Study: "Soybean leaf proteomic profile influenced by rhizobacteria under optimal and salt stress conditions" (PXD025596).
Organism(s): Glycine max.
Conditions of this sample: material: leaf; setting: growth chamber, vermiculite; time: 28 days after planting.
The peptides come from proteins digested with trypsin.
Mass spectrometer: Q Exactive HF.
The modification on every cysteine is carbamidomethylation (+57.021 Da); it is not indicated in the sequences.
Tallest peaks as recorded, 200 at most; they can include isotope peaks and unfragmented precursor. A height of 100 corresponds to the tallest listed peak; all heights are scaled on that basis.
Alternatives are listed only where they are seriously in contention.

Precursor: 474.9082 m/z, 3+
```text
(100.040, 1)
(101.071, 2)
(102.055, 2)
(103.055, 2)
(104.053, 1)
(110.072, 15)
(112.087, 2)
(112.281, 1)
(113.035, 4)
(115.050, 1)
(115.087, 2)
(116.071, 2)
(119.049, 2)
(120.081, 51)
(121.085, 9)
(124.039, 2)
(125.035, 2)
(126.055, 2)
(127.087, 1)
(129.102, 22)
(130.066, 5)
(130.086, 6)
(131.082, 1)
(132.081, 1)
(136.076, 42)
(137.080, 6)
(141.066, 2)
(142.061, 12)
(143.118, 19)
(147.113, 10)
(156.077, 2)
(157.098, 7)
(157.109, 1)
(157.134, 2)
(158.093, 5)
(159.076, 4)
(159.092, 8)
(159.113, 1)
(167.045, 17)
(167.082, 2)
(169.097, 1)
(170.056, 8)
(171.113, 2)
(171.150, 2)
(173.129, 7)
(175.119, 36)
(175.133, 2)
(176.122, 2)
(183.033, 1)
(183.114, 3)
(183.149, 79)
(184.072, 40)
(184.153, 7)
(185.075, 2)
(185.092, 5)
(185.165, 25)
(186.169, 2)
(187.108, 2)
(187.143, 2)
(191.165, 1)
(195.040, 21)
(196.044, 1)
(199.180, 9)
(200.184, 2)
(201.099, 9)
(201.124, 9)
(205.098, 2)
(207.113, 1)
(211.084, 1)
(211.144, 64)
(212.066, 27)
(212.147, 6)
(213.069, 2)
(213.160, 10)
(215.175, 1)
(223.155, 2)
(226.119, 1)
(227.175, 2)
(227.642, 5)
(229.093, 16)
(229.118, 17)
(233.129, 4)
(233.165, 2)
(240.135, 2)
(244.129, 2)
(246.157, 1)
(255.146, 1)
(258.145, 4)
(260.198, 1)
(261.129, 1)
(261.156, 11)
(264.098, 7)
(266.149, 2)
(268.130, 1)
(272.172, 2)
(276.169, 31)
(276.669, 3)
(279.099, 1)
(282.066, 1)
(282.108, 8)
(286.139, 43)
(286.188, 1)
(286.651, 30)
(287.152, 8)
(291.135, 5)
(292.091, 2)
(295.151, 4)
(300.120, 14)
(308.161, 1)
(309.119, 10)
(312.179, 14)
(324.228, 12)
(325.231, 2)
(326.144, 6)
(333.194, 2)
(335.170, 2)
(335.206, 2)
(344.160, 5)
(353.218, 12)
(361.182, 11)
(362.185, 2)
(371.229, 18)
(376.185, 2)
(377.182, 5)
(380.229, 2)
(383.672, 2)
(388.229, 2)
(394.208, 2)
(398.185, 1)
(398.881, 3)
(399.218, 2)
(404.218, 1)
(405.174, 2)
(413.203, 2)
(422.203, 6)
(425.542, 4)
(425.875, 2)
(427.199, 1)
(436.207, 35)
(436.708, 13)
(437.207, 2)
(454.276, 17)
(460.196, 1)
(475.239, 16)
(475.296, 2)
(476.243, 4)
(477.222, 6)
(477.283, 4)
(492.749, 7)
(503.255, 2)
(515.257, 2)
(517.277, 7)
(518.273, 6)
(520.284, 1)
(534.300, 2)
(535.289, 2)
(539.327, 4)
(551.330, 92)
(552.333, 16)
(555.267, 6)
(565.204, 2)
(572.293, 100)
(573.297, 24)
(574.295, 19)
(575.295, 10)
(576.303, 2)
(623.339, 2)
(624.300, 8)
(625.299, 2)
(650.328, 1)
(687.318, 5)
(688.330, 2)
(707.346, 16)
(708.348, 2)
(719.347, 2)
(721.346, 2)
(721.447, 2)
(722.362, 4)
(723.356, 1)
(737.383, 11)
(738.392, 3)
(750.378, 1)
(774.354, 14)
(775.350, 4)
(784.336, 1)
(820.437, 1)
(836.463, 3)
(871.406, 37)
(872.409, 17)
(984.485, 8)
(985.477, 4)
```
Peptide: NNPILPSDPYHR
Probability correct: 0.99
Alternatives: -
Mods: none | Chemical formula: C63H95N19O19 | Cleavages seen: 9 of 11
Peak annotations: 110.072 is H immonium, 112.087 is R-NH3 immonium, 136.076 is Y immonium, 137.080 is Y immonium isotope, 157.109 is y1-H2O, 158.093 is y1-NH3, 175.119 is y1, 176.122 is y1 isotope, 201.099 is a2, 211.084 is b2-H2O, 212.066 is b2-NH3, 213.069 is b2-NH3 isotope, 229.093 is b2, 282.108 is internal PSD-H2O, 286.651 is y4 2+, 287.152 is y4 2+ isotope, 295.151 is y2-NH3, 300.120 is internal PSD, 309.119 is b3-NH3, 312.179 is y2, 324.228 is internal PIL, 325.231 is internal PIL isotope, 326.144 is b3, 344.160 is y5 2+, 398.185 is internal PYH, 398.881 is y10 3+, 399.218 is y10 3+ isotope, 413.203 is internal LPSD, 422.203 is b4-NH3, 427.199 is y7-H2O 2+, 436.207 is y7 2+, 436.708 is y7 2+ isotope, 437.207 is y7 2+ 2nd isotope, 492.749 is y8 2+, 534.300 is b5-H2O, 535.289 is b5-NH3, 555.267 is y4-NH3, 572.293 is y4, 573.297 is y4 isotope, 623.339 is internal PILPSD, 687.318 is y5, 774.354 is y6, 871.406 is y7, 872.409 is y7 isotope, 984.485 is y8